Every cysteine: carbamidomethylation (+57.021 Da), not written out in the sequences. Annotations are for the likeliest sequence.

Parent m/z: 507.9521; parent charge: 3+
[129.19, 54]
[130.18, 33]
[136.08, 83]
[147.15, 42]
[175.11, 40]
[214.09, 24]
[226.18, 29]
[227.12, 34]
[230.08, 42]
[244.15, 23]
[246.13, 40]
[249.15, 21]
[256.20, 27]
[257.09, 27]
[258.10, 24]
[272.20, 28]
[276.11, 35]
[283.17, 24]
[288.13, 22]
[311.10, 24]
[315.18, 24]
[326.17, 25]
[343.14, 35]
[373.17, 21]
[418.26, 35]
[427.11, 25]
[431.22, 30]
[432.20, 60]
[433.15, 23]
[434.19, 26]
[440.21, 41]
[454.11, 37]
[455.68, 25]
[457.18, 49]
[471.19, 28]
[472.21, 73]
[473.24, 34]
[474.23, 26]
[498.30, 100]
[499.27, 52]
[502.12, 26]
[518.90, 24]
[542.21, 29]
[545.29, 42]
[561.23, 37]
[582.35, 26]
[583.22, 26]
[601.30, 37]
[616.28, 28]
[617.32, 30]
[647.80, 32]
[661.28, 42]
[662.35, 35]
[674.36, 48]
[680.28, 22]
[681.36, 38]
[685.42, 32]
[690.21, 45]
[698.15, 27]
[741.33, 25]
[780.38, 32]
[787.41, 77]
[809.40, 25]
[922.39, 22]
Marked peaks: 498.30 (b4); 136.08 (Y immonium); 472.21 (y4); 147.15 (y1); 661.28 (b5); 246.13 (y2); 431.22 (y7++); 256.20 (b2); 502.12 (precursor-H2O+++); 582.35 (y5-H2O); 922.39 (b7); 288.13 (y7+++)
Candidate: RVLEYFNKPEVK
Confidence: 99%
Elemental formula: C71H112N18O19 | Precursor error: -0.4 ppm | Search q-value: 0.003 | Protein's organism: Trichodesmium erythraeum

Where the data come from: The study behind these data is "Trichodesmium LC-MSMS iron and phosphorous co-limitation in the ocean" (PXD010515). Derived from Trichodesmium erythraeum IMS101. Sample details: strain: IMS101. The proteins were cleaved with trypsin. Run on Orbitrap Fusion. Expect fragment mass errors of up to 0.5 m/z.